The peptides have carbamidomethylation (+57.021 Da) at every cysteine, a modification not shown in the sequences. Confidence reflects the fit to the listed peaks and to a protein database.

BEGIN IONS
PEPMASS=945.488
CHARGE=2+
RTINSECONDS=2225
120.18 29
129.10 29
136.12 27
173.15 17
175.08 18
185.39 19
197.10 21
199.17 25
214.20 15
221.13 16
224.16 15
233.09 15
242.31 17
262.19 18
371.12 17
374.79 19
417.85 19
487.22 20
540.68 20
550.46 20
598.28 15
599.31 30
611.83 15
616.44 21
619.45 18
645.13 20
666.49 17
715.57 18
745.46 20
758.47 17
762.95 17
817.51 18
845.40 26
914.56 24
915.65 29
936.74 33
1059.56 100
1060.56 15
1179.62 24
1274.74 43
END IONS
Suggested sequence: QIFNISQPEVIASSSNR [90%]
Mods: none; Share of listed intensity explained: 42%; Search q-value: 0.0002; Protein: Flagellar hook-associated protein 1 (flgK, P57428); Position in protein: 320-336
Peaks accounted for:
ion	m/z
y10+	1059.56
y12+	1274.74
precursor-H2O++	936.74
b5-NH3+	599.31
imm. F	120.18
b5+	616.44
y5+	550.46
y1+	175.08
b2+	242.31
b3-H2O+	371.12
y10+ isotope	1060.56
b5-H2O+	598.28
b2-H2O+	224.16
a2+	214.20

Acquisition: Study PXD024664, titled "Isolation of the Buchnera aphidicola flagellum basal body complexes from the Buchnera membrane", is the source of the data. The sample was obtained from Buchnera aphidicola str. APS (Acyrthosiphon pisum). Tests a procedure to isolate flagellum basal body complexes from the membrane of the aphid endosymbiont Buchnera aphidicola. Samples were taken at five successive purification steps (lysate, pH 10, first spin, third spin, final pellet) and analysed by proteomics to follow the enrichment of flagellum-related proteins. Sample conditions: strain: APS (symbiont of Acyrthosiphon pisum); material: Buchnera cells isolated from pea aphids; host: Acyrthosiphon pisum line LSR1, 4th instar. Protease used: trypsin. Instrument = Orbitrap Fusion. MS2 resolution: low (0.5 m/z tolerance).